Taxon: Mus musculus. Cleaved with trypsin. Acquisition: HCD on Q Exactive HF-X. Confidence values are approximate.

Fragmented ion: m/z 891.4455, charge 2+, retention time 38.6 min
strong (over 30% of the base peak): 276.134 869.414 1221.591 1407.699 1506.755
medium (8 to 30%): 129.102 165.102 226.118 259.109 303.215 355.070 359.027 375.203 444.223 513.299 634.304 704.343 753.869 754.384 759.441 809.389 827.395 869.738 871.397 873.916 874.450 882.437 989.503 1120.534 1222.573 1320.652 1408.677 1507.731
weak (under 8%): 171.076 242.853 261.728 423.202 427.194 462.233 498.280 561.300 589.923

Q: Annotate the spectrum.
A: 276.134 b2; 1221.591 y10; 1407.699 y12; 1506.755 y13; 375.203 b3; 1120.534 y9; 444.223 b4-H2O; 129.102 y1-H2O; 759.441 y6; 882.437 parent-H2O^2+; 1320.652 y11; 704.343 y12^2+; 753.869 y13^2+; 989.503 y8; 809.389 b14-H2O^2+; 259.109 b2-NH3; 303.215 y2; 561.300 b5; 462.233 b4

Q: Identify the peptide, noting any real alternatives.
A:
1. FQVSVTMDDAQKERK | almost certain, 99%

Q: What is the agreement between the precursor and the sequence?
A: Against the calculated m/z of 891.4462, the error is -0.7 ppm.

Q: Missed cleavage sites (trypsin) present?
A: No cut occurred after K12 and R14, so the count is 2.